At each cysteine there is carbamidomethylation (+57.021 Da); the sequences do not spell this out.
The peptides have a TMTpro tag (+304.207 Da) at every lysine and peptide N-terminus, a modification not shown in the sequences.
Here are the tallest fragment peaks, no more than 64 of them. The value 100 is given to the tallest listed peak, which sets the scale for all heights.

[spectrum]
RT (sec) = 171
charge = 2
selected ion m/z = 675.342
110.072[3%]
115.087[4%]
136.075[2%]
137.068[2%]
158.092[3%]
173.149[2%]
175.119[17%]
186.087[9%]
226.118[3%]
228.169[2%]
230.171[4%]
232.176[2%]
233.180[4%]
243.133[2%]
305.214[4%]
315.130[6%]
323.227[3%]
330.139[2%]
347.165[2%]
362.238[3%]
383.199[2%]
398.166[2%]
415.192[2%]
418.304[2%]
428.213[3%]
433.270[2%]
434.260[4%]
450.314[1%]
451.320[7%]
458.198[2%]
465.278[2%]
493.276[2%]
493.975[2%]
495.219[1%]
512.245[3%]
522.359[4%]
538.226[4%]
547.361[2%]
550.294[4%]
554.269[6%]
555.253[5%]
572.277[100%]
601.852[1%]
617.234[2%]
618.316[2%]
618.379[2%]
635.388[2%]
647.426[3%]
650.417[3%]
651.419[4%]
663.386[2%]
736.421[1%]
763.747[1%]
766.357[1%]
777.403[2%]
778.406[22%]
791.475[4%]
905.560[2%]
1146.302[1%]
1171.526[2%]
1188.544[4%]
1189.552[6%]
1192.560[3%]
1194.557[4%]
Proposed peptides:
#1 GMGLDPQGDR: high, 99%
Modified residues: only the fixed ones
Theoretical neutral mass: 1348.6730 Da
Matched intensity: 61%
Bonds covered: 7 of 9
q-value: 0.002
Residues whose order the peaks leave open: P6-Q7, G8-D9
Fragment matches: y1-NH3 (158.09), y1 (175.12), int(QG) (186.09), int(PQ) (226.12), cleaved tag (305.21), y3-NH3 (330.14), y3 (347.17), b1 (362.24), int(DPQG) (398.17), y4-NH3 (458.20), a2 (465.28), b2 (493.28), b3 (550.29), y5-H2O (554.27), y5-NH3 (555.25), y5 (572.28), a4 (635.39), b4 (663.39), b5 (778.41)

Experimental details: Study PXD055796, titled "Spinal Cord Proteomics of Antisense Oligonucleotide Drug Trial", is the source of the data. The biological source of the sample is Homo sapiens. The sample: run type: fraction series; material: spinal cord tissue; extract: high-pH reversed-phase peptide fraction; fraction: 56. The enzyme used for digestion was trypsin. MS instrument: Orbitrap Astral | fragmentation: HCD.